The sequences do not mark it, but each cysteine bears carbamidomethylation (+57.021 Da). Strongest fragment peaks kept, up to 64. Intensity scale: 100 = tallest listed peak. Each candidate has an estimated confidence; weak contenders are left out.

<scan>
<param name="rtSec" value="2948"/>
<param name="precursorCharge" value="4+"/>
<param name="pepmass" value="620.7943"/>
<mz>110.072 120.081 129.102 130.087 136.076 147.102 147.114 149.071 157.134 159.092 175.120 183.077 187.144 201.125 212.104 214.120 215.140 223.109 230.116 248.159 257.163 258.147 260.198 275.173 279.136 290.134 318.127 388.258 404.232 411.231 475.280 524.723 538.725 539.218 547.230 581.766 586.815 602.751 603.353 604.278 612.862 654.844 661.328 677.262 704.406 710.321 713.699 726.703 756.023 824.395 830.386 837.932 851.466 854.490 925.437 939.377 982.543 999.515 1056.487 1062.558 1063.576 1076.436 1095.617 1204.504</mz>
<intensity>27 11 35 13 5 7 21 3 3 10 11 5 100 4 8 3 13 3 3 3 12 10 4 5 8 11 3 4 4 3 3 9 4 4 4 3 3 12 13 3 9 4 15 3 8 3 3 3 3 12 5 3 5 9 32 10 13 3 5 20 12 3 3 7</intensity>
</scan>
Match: TLDTAHHDDFHQPNFTGASIQK (90%)
Elemental formula: C108H158N32O36 | Theoretical neutral mass: 2479.1516 Da | Precursor neutral mass: 2479.148 Da | Order not fixed by the main ion series: T1-L2, D3-Q12, P13-N14, G17-A18
Peak labels: a2 (187.144), y1-H2O (129.102), imm(H) (110.072), y1 (147.114), y10 (1062.558), y6 (603.353), y1-NH3 (130.087), b2 (215.140), y2-H2O (257.163), imm(F) (120.081), y2-NH3 (258.147), PN internal (212.104), y7 (704.406), y8 (851.466), y2 (275.173), y3 (388.258), SI internal (201.125), TGA internal (230.116), y11-H2O++ (586.815), y4 (475.280), y20+++ (756.023)

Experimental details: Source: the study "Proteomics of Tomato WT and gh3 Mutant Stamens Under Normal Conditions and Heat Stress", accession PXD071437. This sample is of Solanum lycopersicum origin. Conditions of this sample: strain: Micro-Tom; material: stamens from 10 mm floral buds. Peptides were generated by digestion with trypsin. Measured on Q Exactive.